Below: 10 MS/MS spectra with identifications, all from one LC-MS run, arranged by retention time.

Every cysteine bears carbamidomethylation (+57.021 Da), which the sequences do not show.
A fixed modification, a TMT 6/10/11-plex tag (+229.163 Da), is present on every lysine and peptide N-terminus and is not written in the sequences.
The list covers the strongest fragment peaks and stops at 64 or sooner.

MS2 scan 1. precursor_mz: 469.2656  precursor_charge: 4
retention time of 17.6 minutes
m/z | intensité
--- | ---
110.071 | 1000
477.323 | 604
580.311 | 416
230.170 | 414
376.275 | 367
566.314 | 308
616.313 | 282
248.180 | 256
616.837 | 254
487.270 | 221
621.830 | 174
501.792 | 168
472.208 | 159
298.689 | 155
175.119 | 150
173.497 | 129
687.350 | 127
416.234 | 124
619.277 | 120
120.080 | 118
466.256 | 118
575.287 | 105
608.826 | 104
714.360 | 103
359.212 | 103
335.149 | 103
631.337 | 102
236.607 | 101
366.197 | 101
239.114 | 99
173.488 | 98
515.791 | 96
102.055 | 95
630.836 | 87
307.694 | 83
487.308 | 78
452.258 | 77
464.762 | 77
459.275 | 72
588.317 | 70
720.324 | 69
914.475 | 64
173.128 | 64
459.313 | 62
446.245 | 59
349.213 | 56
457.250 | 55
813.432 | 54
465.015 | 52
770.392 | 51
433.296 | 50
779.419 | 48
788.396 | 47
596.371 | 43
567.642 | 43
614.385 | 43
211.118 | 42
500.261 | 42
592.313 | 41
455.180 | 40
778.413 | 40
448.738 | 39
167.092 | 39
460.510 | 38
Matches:
  ESERVTVETHTK, 99%
Chemical formula: C74[13C]8H138N20[15N]2O27
Calculated monoisotopic mass: 1873.0311 Da
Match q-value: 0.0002
Explained peaks: 376.275 is y1 | 477.323 is y2 | 614.385 is y3 | 307.694 is y3++ | 359.212 is b1 | 446.245 is b2 | 575.287 is b3 | 366.197 is b4++ | 466.256 is b6++ | 515.791 is b7++ | 580.311 is b8++ | 630.836 is b9++ | 500.261 is b11+++ | 459.313 is y2-H2O | 596.371 is y3-H2O | 298.689 is y3-H2O++ | 349.213 is y4-H2O++ | 714.360 is b4-NH3 | 813.432 is b5-NH3 | 914.475 is b6-NH3 | 457.250 is b6-H2O++ | 621.830 is b9-H2O++ | 464.762 is precursor-H2O++++ | 211.118 is TH-CO internal | 239.114 is TH internal | 102.055 is imm. E | 110.071 is imm. H | 230.170 is tag ion | 465.015 is precursor-H2O++++ M+1 | 631.337 is b9++ M+1
Looks chimeric with: EGAEATFHCR [z=3] - 175.119 is y1 | 335.149 is y2 | 416.234 is b2 | 472.208 is y3 | 487.270 is b3 | 616.313 is b4 | 619.277 is y4 | 687.350 is b5 | 720.324 is y5 | 788.396 is b6

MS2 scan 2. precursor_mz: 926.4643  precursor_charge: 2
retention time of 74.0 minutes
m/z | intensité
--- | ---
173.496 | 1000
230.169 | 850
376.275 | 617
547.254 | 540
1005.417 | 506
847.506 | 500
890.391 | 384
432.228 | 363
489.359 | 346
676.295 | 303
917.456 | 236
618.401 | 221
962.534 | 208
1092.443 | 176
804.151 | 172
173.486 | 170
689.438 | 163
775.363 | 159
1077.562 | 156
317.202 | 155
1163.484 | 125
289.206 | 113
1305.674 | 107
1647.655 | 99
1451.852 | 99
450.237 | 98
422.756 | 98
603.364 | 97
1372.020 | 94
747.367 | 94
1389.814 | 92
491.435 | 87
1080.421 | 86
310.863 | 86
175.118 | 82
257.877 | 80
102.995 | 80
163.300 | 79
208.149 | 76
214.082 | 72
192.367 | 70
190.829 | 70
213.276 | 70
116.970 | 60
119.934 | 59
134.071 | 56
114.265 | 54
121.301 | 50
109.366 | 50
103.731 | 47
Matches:
  SDDEVDDSAAELK, 99%
Chemical formula: C71[13C]8H128N16[15N]2O32
Calculated monoisotopic mass: 1850.9151 Da
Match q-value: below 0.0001
Explained peaks: 376.275 is y1 | 489.359 is y2 | 618.401 is y3 | 689.438 is y4 | 847.506 is y6 | 962.534 is y7 | 1077.562 is y8 | 1305.674 is y10 | 317.202 is b1 | 432.228 is b2 | 547.254 is b3 | 676.295 is b4 | 775.363 is b5 | 890.391 is b6 | 1005.417 is b7 | 1092.443 is b8 | 1163.484 is b9 | 289.206 is a1 | 747.367 is a5 | 917.456 is precursor-H2O++ | 230.169 is tag ion

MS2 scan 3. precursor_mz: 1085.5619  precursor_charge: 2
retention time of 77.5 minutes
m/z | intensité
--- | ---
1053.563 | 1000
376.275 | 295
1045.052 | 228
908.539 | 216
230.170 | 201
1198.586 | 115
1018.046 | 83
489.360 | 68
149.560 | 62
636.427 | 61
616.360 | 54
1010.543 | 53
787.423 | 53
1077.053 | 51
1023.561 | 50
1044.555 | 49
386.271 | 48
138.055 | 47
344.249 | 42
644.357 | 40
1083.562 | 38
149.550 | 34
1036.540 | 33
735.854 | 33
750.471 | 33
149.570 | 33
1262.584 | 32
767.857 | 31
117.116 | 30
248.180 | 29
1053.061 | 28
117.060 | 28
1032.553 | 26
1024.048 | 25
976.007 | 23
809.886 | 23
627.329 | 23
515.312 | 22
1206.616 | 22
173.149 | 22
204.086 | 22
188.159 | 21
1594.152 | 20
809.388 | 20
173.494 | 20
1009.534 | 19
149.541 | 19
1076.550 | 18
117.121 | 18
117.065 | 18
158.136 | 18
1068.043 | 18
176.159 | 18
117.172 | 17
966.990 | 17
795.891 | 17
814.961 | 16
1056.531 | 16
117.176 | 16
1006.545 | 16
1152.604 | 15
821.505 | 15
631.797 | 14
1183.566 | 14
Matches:
  REEM[Oxidation]NLEDSANFIK, 99%
Chemical formula: C87[13C]8H154N22[15N]2O31S
Calculated monoisotopic mass: 2169.1142 Da
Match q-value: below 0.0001
Explained peaks: 376.275 is y1 | 489.360 is y2 | 636.427 is y3 | 750.471 is y4 | 821.505 is y5 | 908.539 is y6 | 1023.561 is y7 | 1152.604 is y8 | 386.271 is b1 | 515.312 is b2 | 644.357 is b3 | 1262.584 is b8 | 631.797 is b8++ | 767.857 is b11++ | 1006.545 is y7-NH3 | 627.329 is b3-NH3 | 1083.562 is b7-CH4SO | 1198.586 is b8-CH4SO | 616.360 is a3 | 1053.563 is precursor-CH4SO++ | 1076.550 is precursor-H2O++ | 1077.053 is precursor-NH3++ | 230.170 is tag ion

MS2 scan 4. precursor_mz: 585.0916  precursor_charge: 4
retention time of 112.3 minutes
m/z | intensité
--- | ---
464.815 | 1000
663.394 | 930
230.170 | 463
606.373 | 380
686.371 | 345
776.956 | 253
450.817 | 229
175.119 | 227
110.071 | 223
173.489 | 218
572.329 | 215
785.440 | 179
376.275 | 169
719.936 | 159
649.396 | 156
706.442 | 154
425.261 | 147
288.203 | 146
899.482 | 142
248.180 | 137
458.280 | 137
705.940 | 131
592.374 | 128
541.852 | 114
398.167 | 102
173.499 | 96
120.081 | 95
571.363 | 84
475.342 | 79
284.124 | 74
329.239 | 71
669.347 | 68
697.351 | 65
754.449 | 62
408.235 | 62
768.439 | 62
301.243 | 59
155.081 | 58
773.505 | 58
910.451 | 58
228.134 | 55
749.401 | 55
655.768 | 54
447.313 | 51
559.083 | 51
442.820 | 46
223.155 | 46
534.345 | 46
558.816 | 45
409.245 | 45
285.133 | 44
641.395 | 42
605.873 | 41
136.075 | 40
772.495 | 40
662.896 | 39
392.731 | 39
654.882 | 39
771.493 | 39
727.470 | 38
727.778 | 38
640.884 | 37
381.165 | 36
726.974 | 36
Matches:
  VELKPGENLNVNFHLR, 99%
Chemical formula: C100[13C]8H175N27[15N]2O28
Calculated monoisotopic mass: 2336.3370 Da
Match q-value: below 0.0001
Explained peaks: 175.119 is y1 | 288.203 is y2 | 425.261 is y3 | 572.329 is y4 | 686.371 is y5 | 785.440 is y6 | 899.482 is y7 | 329.239 is b1 | 458.280 is b2 | 571.363 is b3 | 464.815 is b4++ | 541.852 is b6++ | 606.373 is b7++ | 663.394 is b8++ | 719.936 is b9++ | 776.956 is b10++ | 408.235 is y3-NH3 | 669.347 is y5-NH3 | 654.882 is b8-NH3++ | 768.439 is b10-NH3++ | 301.243 is a1 | 155.081 is PG internal | 228.134 is NL internal | 284.124 is PGE internal | 285.133 is FH internal | 398.167 is PGEN internal | 110.071 is imm. H | 120.081 is imm. F | 230.170 is tag ion

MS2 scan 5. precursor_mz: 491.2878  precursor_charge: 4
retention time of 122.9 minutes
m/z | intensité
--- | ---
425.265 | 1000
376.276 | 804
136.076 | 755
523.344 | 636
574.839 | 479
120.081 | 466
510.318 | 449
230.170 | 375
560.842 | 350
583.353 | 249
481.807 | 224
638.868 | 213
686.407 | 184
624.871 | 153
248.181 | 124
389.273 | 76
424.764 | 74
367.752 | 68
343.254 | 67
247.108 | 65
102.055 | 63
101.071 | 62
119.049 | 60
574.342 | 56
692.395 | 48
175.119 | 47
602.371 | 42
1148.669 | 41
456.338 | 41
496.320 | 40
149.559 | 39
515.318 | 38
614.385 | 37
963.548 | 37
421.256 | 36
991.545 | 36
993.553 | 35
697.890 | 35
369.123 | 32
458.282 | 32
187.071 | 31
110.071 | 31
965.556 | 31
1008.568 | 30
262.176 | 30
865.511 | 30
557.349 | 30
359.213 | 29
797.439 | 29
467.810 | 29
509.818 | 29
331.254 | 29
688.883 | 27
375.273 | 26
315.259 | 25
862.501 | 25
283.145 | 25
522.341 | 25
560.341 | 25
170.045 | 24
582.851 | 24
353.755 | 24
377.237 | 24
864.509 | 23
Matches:
  FKDLGEQYFK, 99%
Chemical formula: C85[13C]12H147N16[15N]3O23
Calculated monoisotopic mass: 1961.1231 Da
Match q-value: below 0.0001
Explained peaks: 376.276 is y1 | 523.344 is y2 | 262.176 is y2++ | 686.407 is y3 | 377.237 is b1 | 367.752 is b2++ | 425.265 is b3++ | 481.807 is b4++ | 510.318 is b5++ | 1148.669 is b6 | 574.839 is b6++ | 638.868 is b7++ | 797.439 is y4-NH3 | 187.071 is GE internal | 101.071 is imm. Q | 102.055 is imm. E | 120.081 is imm. F | 136.076 is imm. Y | 230.170 is tag ion

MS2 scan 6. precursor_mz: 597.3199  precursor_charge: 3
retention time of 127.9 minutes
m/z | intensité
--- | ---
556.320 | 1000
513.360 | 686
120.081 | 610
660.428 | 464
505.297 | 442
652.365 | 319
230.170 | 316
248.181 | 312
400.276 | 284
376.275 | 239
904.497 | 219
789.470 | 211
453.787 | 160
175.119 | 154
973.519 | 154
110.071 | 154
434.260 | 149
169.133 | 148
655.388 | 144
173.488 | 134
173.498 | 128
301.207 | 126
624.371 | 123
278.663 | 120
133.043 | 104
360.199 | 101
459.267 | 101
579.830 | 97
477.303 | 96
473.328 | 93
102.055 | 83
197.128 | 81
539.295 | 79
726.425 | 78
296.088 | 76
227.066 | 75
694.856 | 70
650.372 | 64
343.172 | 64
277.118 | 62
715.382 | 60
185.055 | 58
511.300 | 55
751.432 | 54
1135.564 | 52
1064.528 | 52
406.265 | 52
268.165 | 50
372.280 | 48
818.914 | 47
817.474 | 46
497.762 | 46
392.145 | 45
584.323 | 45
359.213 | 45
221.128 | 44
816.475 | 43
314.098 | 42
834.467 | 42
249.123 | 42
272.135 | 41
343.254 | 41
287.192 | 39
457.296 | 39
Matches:
  AVIFEDCAVPVANR, 99%
Chemical formula: C76[13C]4H129N20[15N]O23S
Calculated monoisotopic mass: 1788.9395 Da
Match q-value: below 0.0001
Source protein: Isobutyryl-CoA dehydrogenase, mitochondrial (ACAD8, A0A8D1AWR9)
Location: 245-258
Explained peaks: 175.119 is y1 | 360.199 is y3 | 459.267 is y4 | 556.320 is y5 | 278.663 is y5++ | 655.388 is y6 | 726.425 is y7 | 301.207 is b1 | 400.276 is b2 | 513.360 is b3 | 660.428 is b4 | 789.470 is b5 | 904.497 is b6 | 1064.528 is b7 | 1135.564 is b8 | 272.135 is y2-NH3 | 343.172 is y3-NH3 | 539.295 is y5-NH3 | 372.280 is a2 | 169.133 is VP-CO internal | 197.128 is VP internal | 249.123 is FE-CO internal | 268.165 is AVP internal | 277.118 is FE internal | 392.145 is FED internal | 102.055 is imm. E | 120.081 is imm. F | 133.043 is imm. C(cam) | 230.170 is tag ion

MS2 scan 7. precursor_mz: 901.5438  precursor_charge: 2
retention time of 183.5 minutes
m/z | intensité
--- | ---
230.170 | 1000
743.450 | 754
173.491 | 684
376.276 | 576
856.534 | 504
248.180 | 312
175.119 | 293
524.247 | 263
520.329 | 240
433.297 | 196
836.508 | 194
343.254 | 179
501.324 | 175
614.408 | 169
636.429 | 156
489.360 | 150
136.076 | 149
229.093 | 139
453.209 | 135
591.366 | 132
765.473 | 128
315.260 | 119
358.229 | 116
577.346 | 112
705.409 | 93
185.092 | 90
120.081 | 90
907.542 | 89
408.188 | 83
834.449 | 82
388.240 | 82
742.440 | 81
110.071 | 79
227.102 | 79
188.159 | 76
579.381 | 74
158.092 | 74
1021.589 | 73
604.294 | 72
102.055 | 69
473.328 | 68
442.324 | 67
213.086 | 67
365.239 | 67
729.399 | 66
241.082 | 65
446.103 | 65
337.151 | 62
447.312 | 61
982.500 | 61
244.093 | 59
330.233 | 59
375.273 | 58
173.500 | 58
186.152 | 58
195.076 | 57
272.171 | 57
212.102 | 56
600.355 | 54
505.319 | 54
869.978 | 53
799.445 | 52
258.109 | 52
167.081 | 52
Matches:
  IVHYVIETLEK, 90%
Chemical formula: C79[13C]8H142N16[15N]2O22
Calculated monoisotopic mass: 1801.0755 Da
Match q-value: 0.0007
Explained peaks: 376.276 is y1 | 505.319 is y2 | 343.254 is b1 | 442.324 is b2 | 579.381 is b3 | 742.440 is b4 | 315.260 is a1 | 102.055 is imm. E | 110.071 is imm. H | 136.076 is imm. Y | 230.170 is tag ion

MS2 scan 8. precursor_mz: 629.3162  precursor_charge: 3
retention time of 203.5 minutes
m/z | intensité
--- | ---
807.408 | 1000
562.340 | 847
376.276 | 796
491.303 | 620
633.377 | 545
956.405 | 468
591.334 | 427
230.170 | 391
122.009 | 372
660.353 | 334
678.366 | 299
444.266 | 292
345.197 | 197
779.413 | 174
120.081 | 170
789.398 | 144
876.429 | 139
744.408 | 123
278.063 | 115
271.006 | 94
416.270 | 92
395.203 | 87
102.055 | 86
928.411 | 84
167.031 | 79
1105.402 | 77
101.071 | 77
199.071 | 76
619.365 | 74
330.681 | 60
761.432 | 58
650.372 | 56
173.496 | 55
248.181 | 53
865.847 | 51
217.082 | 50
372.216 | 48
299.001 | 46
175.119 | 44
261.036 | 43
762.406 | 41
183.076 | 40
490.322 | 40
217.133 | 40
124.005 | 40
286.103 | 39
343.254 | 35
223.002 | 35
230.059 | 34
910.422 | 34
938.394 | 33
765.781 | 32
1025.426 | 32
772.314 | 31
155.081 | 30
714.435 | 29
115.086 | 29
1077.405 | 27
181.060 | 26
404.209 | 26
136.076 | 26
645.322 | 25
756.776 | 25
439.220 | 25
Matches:
  LFEM[Oxidation]SPFEPWTTR, 90%
Chemical formula: C85[13C]4H129N18[15N]O24S
Calculated monoisotopic mass: 1884.9283 Da
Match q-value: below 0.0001
Explained peaks: 175.119 is y1 | 660.353 is y5 | 330.681 is y5++ | 789.398 is y6 | 395.203 is y6++ | 343.254 is b1 | 490.322 is b2 | 619.365 is b3 | 102.055 is imm. E | 120.081 is imm. F | 230.170 is tag ion

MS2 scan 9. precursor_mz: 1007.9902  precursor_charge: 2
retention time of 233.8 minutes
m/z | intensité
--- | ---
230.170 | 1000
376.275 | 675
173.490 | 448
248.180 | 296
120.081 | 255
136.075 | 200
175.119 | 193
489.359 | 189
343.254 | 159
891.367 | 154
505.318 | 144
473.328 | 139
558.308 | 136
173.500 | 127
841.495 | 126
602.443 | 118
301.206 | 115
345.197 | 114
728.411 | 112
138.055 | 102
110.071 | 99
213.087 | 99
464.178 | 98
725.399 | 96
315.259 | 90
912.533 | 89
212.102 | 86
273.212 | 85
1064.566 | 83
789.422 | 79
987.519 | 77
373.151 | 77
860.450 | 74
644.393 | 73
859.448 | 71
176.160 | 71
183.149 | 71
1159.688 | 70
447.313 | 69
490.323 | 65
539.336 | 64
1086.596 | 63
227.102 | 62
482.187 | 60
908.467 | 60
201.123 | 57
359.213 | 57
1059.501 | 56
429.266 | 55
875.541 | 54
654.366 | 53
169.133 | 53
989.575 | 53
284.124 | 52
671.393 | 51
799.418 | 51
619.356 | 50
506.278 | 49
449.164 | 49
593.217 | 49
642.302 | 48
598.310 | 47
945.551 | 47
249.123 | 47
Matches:
  AQELGLAPDMFFCMR, 99%
Chemical formula: C86[13C]4H140N21[15N]O24S3
Calculated monoisotopic mass: 2013.9678 Da
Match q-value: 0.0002
Source protein: Alanine aminotransferase 1 (PPP1R16A, A0A287BMB4)
Location: 989-1003
Explained peaks: 175.119 is y1 | 891.367 is y6 | 301.206 is b1 | 429.266 is b2 | 558.308 is b3 | 671.393 is b4 | 728.411 is b5 | 841.495 is b6 | 912.533 is b7 | 449.164 is y3-NH3 | 654.366 is b4-NH3 | 273.212 is a1 | 120.081 is imm. F | 230.170 is tag ion

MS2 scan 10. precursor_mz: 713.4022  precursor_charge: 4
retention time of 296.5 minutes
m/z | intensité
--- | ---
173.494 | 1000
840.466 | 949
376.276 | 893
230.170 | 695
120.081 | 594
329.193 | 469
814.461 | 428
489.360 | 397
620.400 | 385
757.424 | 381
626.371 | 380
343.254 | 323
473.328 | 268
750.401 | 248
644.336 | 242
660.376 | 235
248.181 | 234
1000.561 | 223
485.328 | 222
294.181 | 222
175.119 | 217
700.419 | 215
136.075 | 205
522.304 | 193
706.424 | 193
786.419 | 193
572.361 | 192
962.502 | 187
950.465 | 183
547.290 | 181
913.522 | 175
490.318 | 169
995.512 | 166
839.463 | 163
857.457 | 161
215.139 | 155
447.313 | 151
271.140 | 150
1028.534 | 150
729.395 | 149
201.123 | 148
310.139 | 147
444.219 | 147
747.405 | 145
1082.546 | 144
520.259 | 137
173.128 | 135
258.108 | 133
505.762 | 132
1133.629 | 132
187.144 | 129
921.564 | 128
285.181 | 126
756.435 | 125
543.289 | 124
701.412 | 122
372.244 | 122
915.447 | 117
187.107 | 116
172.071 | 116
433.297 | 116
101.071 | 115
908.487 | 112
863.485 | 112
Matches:
  TSELSSQVTVVAEQLQSTIMLK, 90%
Chemical formula: C118[13C]8H218N28[15N]2O41S
Calculated monoisotopic mass: 2849.5826 Da
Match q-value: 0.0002
Explained peaks: 376.276 is y1 | 489.360 is y2 | 620.400 is y3 | 921.564 is y6 | 547.290 is b3 | 660.376 is b4 | 747.405 is b5 | 962.502 is b7 | 1000.561 is y16-NH3++ | 729.395 is b5-H2O | 101.071 is imm. Q | 230.170 is tag ion

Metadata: The sample comes from Sus scrofa domesticus. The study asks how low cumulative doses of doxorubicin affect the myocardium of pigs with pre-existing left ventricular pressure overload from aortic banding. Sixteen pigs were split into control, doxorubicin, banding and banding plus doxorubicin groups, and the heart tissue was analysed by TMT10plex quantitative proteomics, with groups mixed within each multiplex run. Sample details: strain: Large White; material: myocardial tissue. Digest: trypsin. Spectra were recorded on Orbitrap Fusion using HCD fragmentation.